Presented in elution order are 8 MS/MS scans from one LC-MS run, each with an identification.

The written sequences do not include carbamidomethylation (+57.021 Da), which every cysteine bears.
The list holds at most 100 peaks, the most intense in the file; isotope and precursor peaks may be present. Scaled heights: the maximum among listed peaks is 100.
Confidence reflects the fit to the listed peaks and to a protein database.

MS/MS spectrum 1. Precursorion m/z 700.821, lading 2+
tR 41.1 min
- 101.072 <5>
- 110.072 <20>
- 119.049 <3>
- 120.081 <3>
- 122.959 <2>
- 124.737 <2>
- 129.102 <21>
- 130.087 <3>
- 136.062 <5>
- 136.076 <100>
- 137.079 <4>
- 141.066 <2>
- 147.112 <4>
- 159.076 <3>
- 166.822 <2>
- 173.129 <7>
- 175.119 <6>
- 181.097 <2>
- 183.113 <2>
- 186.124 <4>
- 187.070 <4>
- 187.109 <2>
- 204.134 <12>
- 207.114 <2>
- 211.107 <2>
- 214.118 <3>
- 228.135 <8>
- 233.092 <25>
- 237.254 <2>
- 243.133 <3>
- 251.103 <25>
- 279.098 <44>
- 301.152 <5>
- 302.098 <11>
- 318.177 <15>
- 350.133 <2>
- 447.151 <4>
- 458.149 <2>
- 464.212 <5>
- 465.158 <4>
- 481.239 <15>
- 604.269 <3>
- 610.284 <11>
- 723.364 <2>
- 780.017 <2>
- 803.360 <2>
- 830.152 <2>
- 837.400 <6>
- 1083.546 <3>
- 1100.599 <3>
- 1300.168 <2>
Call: YDADVNLEYNGK - confident
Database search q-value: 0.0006
Peak labels: 129.10 = y1-18 | 130.09 = y1-17 | 136.08 = immonium Y | 137.08 = immonium Y iso1 | 147.11 = y1 | 159.08 = DA-28 internal | 186.12 = y2-18 | 187.07 = DA internal | 187.11 = y2-17 | 204.13 = y2 | 214.12 = VN internal | 228.14 = NL internal | 243.13 = LE internal | 251.10 = a2 | 279.10 = b2 | 301.15 = y3-17 | 302.10 = DAD internal | 318.18 = y3 | 350.13 = b3 | 447.15 = b4-18 | 464.21 = y4-17 | 465.16 = b4 | 481.24 = y4 | 610.28 = y5 | 723.36 = y6 | 837.40 = y7

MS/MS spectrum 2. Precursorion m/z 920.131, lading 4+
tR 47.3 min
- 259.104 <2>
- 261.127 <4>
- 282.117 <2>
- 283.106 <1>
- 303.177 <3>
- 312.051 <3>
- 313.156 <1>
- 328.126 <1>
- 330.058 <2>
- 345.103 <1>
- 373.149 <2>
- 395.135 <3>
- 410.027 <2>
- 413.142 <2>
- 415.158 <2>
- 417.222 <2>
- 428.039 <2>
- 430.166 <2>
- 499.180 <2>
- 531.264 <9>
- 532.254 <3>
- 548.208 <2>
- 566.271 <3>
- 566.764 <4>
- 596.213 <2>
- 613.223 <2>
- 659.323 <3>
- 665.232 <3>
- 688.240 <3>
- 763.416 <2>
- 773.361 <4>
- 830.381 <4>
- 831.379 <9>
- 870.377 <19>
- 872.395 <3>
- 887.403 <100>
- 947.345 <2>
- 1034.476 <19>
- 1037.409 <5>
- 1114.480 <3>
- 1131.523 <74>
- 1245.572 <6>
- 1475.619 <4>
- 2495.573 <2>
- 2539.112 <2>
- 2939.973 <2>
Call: NGGGSGSGGYNEGNSGGGQYFGGGQNDNPFGGNQNNQR - probable
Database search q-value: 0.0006
Peak labels: 259.10 = GNS internal | 303.18 = y2 | 373.15 = b5 | 413.14 = b6-17 | 415.16 = NEGN internal | 417.22 = y3 | 430.17 = b6 | 499.18 = b7-18 | 531.26 = y4 | 566.27 = y10^2+ | 613.22 = b9-18 | 659.32 = y5 | 773.36 = y6 | 830.38 = y7 | 870.38 = y8-17 | 887.40 = y8 | 1034.48 = y9 | 1037.41 = b12 | 1114.48 = y10-17 | 1131.52 = y10 | 1245.57 = y11

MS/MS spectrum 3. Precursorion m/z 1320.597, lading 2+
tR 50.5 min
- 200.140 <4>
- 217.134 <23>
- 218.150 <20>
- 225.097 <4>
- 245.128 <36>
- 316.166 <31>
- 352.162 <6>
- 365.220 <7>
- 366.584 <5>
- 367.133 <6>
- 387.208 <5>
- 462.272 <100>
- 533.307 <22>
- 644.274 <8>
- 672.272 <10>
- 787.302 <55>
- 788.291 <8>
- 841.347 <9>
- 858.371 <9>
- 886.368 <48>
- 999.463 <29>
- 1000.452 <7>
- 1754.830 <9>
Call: YDAANHDVISNASCTTNCLAPFAK - probable
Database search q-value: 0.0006
Peak labels: 200.14 = y2-18 | 217.13 = PF-28 internal | 218.15 = y2 | 245.13 = PF internal | 316.17 = APF internal | 352.16 = HDV internal | 365.22 = y3 | 462.27 = y4 | 533.31 = y5 | 672.27 = b6 | 787.30 = b7 | 858.37 = a8 | 886.37 = b8 | 999.46 = b9 | 1754.83 = y16

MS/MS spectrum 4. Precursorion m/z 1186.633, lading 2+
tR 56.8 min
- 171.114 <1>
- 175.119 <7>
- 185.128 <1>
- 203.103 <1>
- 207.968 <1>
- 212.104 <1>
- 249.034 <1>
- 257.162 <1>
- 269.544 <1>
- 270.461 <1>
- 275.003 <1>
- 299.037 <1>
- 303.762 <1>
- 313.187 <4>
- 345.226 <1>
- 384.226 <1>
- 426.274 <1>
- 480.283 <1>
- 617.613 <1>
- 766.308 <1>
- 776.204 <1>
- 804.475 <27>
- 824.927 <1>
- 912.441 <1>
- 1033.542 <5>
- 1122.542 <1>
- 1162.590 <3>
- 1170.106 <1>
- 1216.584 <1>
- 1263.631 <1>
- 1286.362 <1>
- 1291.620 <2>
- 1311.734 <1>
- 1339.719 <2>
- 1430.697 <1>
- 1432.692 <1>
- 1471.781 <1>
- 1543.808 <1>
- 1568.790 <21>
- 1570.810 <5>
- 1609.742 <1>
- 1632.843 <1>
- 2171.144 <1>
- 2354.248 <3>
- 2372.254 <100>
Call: LAQLAVESIREEGGDAQFIAVR - probable
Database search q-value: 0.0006
Peak labels: 175.12 = y1 | 185.13 = b2 | 257.16 = y2-17 | 313.19 = b3 | 345.23 = y3 | 384.23 = AQLA internal | 426.27 = b4 | 480.28 = b5-17 | 804.48 = y7 | 1033.54 = y10 | 1162.59 = y11 | 1291.62 = y12 | 1311.73 = a12 | 1339.72 = b12 | 1430.70 = y13-17 | 1568.79 = b15 | 2372.25 = p

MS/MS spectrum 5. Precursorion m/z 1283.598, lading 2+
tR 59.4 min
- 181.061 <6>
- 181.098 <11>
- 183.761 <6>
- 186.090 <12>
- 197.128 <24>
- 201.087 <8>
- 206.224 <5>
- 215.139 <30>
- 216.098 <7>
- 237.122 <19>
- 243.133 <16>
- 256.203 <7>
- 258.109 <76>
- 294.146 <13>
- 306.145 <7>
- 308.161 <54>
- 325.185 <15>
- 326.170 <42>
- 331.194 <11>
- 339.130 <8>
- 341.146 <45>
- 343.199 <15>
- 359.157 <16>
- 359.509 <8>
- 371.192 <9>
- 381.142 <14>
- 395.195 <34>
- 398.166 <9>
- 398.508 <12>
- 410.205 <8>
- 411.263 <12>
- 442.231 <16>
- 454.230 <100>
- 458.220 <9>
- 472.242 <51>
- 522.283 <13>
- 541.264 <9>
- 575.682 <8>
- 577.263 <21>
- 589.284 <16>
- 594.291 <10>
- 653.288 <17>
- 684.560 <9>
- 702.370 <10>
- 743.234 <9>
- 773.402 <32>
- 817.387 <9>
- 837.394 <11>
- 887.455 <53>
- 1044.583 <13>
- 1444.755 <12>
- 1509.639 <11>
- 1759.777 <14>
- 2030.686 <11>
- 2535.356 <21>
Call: GAEITISASGADENDALNALEETM[Oxidation]K - probable
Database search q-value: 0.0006
Peak labels: 216.10 = ASG internal | 258.11 = b3 | 294.15 = y2 | 343.20 = a4 | 371.19 = b4 | 395.20 = y3 | 454.23 = b5-18 | 472.24 = b5 | 589.28 = y5-64 | 653.29 = y5 | 702.37 = y6-64 | 773.40 = y7-64 | 837.39 = y7 | 887.46 = b10

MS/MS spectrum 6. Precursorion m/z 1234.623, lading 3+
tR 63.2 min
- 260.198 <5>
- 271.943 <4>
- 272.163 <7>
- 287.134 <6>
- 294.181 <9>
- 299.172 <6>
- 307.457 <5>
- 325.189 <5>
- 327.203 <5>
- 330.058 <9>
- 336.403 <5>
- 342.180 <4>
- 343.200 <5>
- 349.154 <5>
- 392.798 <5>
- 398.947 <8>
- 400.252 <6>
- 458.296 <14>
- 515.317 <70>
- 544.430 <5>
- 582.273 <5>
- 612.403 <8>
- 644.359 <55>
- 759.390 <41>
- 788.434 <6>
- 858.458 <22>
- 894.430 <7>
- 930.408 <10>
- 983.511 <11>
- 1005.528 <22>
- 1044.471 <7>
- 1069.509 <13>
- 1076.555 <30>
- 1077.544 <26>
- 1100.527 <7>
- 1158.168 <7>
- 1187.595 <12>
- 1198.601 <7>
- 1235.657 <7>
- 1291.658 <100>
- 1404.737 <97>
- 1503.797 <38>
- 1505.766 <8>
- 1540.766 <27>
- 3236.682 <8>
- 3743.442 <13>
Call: VLKSAIANAEHNYEMDANNLVISQAFVDEGPTLK - probable
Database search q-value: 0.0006
Peak labels: 260.20 = y2 | 287.13 = SQA internal | 299.17 = IAN internal | 327.20 = NLV internal | 343.20 = SAIA internal | 400.25 = LKSA internal | 458.30 = y4 | 515.32 = y5 | 612.40 = b6 | 644.36 = y6 | 759.39 = y7 | 858.46 = y8 | 1005.53 = y9 | 1076.56 = y10 | 1187.60 = y11-17 | 1291.66 = y12 | 1404.74 = y13 | 1503.80 = y14 | 1540.77 = b14

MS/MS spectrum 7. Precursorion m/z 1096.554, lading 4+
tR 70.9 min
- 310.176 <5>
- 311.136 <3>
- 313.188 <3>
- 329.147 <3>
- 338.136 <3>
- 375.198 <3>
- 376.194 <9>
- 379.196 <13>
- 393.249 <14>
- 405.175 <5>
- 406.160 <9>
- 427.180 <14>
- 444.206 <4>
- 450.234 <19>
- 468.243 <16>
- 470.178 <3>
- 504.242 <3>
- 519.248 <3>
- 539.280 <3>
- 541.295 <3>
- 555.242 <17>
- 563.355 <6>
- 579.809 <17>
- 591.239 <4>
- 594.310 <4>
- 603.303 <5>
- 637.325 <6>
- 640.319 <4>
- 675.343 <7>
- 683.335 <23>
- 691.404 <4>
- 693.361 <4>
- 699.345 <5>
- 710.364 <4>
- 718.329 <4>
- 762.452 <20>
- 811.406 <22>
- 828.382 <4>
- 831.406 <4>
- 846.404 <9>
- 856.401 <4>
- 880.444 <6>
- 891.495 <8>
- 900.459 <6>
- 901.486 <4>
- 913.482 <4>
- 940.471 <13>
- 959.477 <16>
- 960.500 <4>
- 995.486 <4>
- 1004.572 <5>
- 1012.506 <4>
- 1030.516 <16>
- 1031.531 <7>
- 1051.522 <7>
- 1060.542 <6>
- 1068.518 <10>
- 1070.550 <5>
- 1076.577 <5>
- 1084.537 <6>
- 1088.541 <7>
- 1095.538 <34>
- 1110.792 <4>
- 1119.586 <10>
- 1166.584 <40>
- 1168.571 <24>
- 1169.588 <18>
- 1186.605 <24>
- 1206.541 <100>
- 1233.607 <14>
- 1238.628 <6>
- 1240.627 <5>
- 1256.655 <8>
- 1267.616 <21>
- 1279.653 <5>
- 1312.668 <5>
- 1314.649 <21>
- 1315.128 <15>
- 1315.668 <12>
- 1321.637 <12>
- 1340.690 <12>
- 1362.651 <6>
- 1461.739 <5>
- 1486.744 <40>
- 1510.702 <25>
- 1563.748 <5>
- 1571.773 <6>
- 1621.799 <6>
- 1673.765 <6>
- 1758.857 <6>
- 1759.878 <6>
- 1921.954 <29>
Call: LGIPEAEQKYLAGVSAQYESEVVYHNMKEDLEAQGIVFK - probable
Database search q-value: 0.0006
Peak labels: 393.25 = y3 | 427.18 = PEAE internal | 555.24 = PEAEQ internal | 563.36 = y5 | 683.34 = PEAEQK internal | 691.40 = y6 | 710.36 = b7 | 762.45 = y7 | 811.41 = y14^2+ | 891.50 = y8 | 959.48 = b26^3+ | 1004.57 = y9 | 1051.52 = y18-18^2+ | 1060.54 = y18^2+ | 1119.59 = y10 | 1168.57 = y20^2+ | 1314.65 = y22^2+ | 1621.80 = y14 | 1758.86 = y15 | 1921.95 = y16
Looks chimeric with: FEELYNETATYIDDLAER (2+), giving 375.20 = y3 | 406.16 = b3 | 603.30 = y5 | 718.33 = y6 | 1267.62 = y11 | 1510.70 = y13 | 1673.77 = y14

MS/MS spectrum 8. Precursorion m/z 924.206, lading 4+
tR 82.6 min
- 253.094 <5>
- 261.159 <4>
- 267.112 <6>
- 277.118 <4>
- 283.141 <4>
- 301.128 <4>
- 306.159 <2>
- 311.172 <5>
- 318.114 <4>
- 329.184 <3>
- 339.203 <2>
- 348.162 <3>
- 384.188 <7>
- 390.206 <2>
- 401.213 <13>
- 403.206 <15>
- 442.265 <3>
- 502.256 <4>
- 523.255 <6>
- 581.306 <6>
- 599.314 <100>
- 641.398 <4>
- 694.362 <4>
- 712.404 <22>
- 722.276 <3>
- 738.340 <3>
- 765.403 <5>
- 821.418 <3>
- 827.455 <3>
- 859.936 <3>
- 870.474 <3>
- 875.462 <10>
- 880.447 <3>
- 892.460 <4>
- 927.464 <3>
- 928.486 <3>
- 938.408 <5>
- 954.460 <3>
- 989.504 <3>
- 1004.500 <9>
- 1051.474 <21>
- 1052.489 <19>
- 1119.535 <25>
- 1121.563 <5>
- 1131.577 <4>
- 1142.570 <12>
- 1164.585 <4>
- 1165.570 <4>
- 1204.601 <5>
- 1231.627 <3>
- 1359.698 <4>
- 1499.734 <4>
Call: GSALKALEGDAEWEAKIFELMDAVDEYIPTPER - probable
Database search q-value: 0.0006
Peak labels: 261.16 = IF internal | 277.12 = FE internal | 311.17 = b4-18 | 318.11 = MDA internal | 329.18 = b4 | 384.19 = y3-17 | 401.21 = y3 | 442.27 = KALE internal | 502.26 = y4 | 581.31 = y5-18 | 599.31 = y5 | 641.40 = b7 | 712.40 = y6 | 827.46 = b9 | 875.46 = y7 | 1004.50 = y8 | 1119.54 = y9 | 1142.57 = b12

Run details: Proteomics-type runs of Bacillus samples. The sample: organism: Bacillus sp. Protease used: trypsin.